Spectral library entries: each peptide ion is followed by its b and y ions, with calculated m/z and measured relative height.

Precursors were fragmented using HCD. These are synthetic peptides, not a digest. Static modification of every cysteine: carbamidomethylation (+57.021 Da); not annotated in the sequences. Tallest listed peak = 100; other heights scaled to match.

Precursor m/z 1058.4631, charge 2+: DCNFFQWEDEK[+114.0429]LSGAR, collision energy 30
1304.623  100 (y10), 1118.544  75 (y9),
390.108  69 (b3), 537.176  68 (b4),
276.065  59 (b2), 390.210  48 (y4),
989.501  47 (y8), 1432.682  45 (y11),
1579.750  38 (y12), 503.294  34 (y5),
303.178  28 (y3), 874.474  25 (y7),
745.432  24 (y6), 175.119  21 (y1),
684.245  16 (b5), 812.303  11 (b6),
998.383  10 (b7), 790.379  8 (y12^2),
920.934  7 (y14^2), 863.913  6 (y13^2)

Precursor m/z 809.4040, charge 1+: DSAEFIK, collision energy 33
403.146  100 (b4), 550.214  45 (b5),
407.265  34 (y3), 260.197  29 (y2),
147.113  23 (y1), 274.103  21 (b3),
536.308  11 (y4), 694.377  11 (y6),
203.066  7 (b2), 607.345  6 (y5),
663.298  4 (b6)

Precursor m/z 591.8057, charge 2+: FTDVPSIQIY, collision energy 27
182.081  100 (y1), 888.446  78 (b8),
295.165  62 (y2), 720.393  55 (y6),
364.150  54 (b3), 463.219  41 (b4),
1001.530  21 (b9), 760.388  20 (b7),
647.304  18 (b6), 249.123  14 (b2),
423.224  14 (y3), 560.271  4 (b5)

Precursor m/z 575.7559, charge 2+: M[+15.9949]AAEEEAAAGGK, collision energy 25
219.080  100 (b2), 932.432  93 (y10),
861.395  83 (y9), 732.352  65 (y8),
290.117  56 (b3), 603.310  29 (y7),
419.159  26 (b4), 261.156  19 (y3),
1003.469  18 (y11), 332.193  16 (y4),
403.230  14 (y5), 474.267  10 (y6),
147.113  9 (y1), 677.245  8 (b6),
548.202  7 (b5), 890.356  7 (b9),
204.134  6 (y2), 748.282  4 (b7)

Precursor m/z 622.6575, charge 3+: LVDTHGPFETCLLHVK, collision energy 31
827.406  100 (y14^2), 876.941  42 (y15^2),
623.315  38 (b6), 622.329  34 (y10^2),
719.369  28 (y12^2), 870.487  27 (y7),
213.160  26 (b2), 769.439  23 (y6),
383.240  22 (y3), 1300.672  22 (y11),
609.408  20 (y5), 496.324  16 (y4),
996.479  16 (b9), 769.893  15 (y13^2),
1243.650  14 (y10), 147.113  13 (y1),
246.181  12 (y2), 650.840  11 (y11^2),
435.747  9 (y7^2), 999.529  9 (y8),
385.223  7 (y6^2), 810.896  6 (b14^2),
1097.526  6 (b10), 867.436  4 (b8),
549.267  3 (b10^2), 1370.641  3 (b12)

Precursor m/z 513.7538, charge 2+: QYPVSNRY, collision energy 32
735.378  100 (y6), 539.257  31 (y4),
368.193  23 (y6^2), 638.326  16 (y5),
292.129  5 (b2), 182.081  3 (y1),
452.225  3 (y3), 423.217  2 (b7^2),
898.442  1 (y7)

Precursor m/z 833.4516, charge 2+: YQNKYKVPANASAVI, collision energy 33
292.129  100 (b2), 718.370  87 (b13^2),
924.494  85 (b7), 231.170  39 (y2),
697.330  39 (b5), 742.409  33 (y8),
682.852  32 (b12^2), 825.425  30 (b6),
406.172  25 (b3), 534.267  22 (b4),
1092.584  16 (b9), 767.904  15 (b14^2),
639.336  14 (b11^2), 1435.733  14 (b13),
603.817  10 (b10^2), 841.478  10 (y9),
1132.636  9 (y11), 1374.774  9 (y13),
546.795  8 (b9^2), 1277.664  8 (b11)

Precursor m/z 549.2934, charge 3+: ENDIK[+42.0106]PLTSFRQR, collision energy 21
502.785  100 (y8^2), 587.838  75 (y9^2),
701.894  22 (y11^2), 644.380  13 (y10^2),
244.093  2 (b2), 359.120  2 (b3),
397.717  2 (y6^2), 758.915  2 (y12^2),
347.193  1 (y5^2), 454.259  1 (y7^2),
472.204  1 (b4)

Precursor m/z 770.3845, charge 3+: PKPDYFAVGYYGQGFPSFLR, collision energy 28
619.356  100 (y5), 823.446  67 (y7),
1008.526  51 (y9), 1138.557  21 (b10),
766.425  18 (y6), 975.493  18 (b9),
226.155  17 (b2), 310.182  17 (y5^2),
1171.589  16 (y10), 951.505  15 (y8),
918.472  14 (b8), 819.404  12 (b7),
522.303  7 (y4), 175.119  6 (y1),
748.366  6 (b6), 1391.674  6 (y12),
743.854  5 (b13^2), 1301.620  5 (b11),
586.298  4 (y10^2), 601.298  4 (b5),
1358.642  4 (b12), 288.203  3 (y2),
383.716  3 (y6^2), 435.271  3 (y3),
476.256  3 (y8^2), 488.250  3 (b9^2),
772.364  3 (b14^2), 1334.653  3 (y11),
438.235  2 (b4), 504.767  2 (y9^2),
569.782  2 (b10^2), 1042.499  2 (y18^2),
651.314  1 (b11^2), 667.830  1 (y11^2),
1490.743  1 (y13)

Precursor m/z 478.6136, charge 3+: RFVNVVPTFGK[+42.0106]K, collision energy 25
719.409  100 (y6), 616.357  92 (b5),
360.208  29 (y6^2), 517.288  26 (b4),
715.425  21 (b6), 521.308  7 (y4),
308.682  6 (b5^2), 622.356  6 (y5),
358.216  3 (b6^2), 374.240  3 (y3),
259.148  2 (b4^2), 317.218  1 (y2),
409.742  1 (y7^2)

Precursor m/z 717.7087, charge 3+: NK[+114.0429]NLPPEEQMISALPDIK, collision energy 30
743.430  100 (y7), 472.277  82 (y4),
584.315  54 (b4), 784.405  50 (y14^2),
856.514  48 (y8), 260.197  26 (y2),
656.398  22 (y6), 987.554  22 (y9),
582.786  18 (b9^2), 648.306  18 (b10^2),
585.361  16 (y5), 907.463  16 (b7),
357.188  13 (b2), 1164.564  12 (b9),
681.368  11 (b5), 1036.506  10 (b8),
147.113  9 (y1), 518.757  9 (b8^2),
471.231  8 (b3), 1295.605  7 (b10),
735.879  5 (y13^2), 341.188  4 (b5^2),
704.848  4 (b11^2), 783.883  4 (b13^2),
1115.613  4 (y10), 375.224  3 (y3),
778.421  3 (b6), 748.364  2 (b12^2),
389.714  1 (b6^2), 428.761  1 (y8^2)

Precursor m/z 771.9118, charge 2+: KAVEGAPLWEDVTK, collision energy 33
987.515  100 (y8), 556.309  51 (b6),
248.160  46 (y2), 1115.573  42 (y10),
1244.616  35 (y11), 1343.684  34 (y12),
147.113  31 (y1), 1414.721  26 (y13),
777.378  25 (y6), 1196.595  25 (b11),
200.139  24 (b2), 766.446  24 (b8),
299.208  23 (b3), 591.298  23 (y5),
462.256  21 (y4), 347.229  19 (y3),
1058.552  18 (y9), 952.525  10 (b9),
1295.663  8 (b12), 428.250  7 (b4),
485.272  7 (b5), 494.261  7 (y8^2),
598.801  7 (b11^2), 1396.711  7 (b13),
476.766  4 (b9^2), 890.462  4 (y7),
1081.568  4 (b10)

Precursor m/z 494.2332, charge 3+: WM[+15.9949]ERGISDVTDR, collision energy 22
647.806  100 (y11^2), 574.289  59 (y10^2),
692.321  46 (y6), 391.194  44 (y3),
490.262  30 (y4), 496.219  27 (b8^2),
605.289  24 (y5), 395.189  19 (b6^2),
346.664  13 (y6^2), 175.119  10 (y1),
438.705  10 (b7^2), 789.371  10 (b6),
545.753  8 (b9^2), 334.122  7 (b2),
991.430  6 (b8), 509.767  5 (y9^2),
245.635  4 (y4^2), 290.146  4 (y2),
653.790  4 (b11^2), 876.403  3 (b7),
303.148  2 (y5^2), 196.100  1 (y3^2),
310.136  1 (b4^2)